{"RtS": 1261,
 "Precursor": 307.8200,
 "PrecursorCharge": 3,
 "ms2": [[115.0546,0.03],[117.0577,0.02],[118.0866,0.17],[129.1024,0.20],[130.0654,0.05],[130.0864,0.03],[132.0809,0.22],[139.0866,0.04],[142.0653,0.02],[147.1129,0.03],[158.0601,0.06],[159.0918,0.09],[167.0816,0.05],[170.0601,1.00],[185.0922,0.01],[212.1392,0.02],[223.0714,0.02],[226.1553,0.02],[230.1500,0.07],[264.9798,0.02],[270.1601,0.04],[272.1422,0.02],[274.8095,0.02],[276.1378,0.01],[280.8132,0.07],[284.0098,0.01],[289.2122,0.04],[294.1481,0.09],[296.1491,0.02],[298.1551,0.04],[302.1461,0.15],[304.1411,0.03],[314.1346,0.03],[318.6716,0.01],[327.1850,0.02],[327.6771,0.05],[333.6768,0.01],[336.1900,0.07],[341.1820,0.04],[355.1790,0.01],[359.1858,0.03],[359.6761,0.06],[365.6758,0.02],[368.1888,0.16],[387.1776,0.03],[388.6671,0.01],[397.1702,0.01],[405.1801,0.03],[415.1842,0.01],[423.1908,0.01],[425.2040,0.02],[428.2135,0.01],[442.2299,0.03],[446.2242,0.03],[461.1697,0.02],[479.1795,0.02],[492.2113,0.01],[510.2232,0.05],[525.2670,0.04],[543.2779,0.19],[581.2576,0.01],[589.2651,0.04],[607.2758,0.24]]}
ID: WKPSEM(ox)K
Probability correct: 0.99
Mods: oxidation on M6; Chemical formula: C41H64N10O12S; Mass error: -4.8 ppm; Bond coverage: 6 of 6; From protein: Ubiquitin carboxyl-terminal hydrolase 47 (USP47, Q96K76); Residues: 1232-1238; Protein's organism: Homo sapiens; Neutral mass: 920.438 Da; Order not fixed by the main ion series: none
Annotated peaks: 147.1129 y1+ | 294.1481 y2+ | 423.1908 y3+ | 510.2232 y4+ | 607.2758 y5+ | 304.1411 y5++ | 368.1888 y6++ | 129.1024 y1-H2O+ | 130.0864 y1-NH3+ | 230.1500 y2-CH4SO+ | 276.1378 y2-H2O+ | 405.1801 y3-H2O+ | 446.2242 y4-CH4SO+ | 492.2113 y4-H2O+ | 543.2779 y5-CH4SO+ | 589.2651 y5-H2O+ | 272.1422 y5-CH4SO++ | 336.1900 y6-CH4SO++ | 359.1858 y6-H2O++ | 359.6761 y6-NH3++ | 298.1551 b2-NH3+ | 302.1461 precursor-NH3+++ | 314.1346 internal PSE | 442.2299 internal KPSE | 461.1697 internal PSEM(ox) | 159.0918 imm W

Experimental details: Biological source: Homo sapiens. Peptides were produced with trypsin as the protease. How were the ions fragmented? By HCD.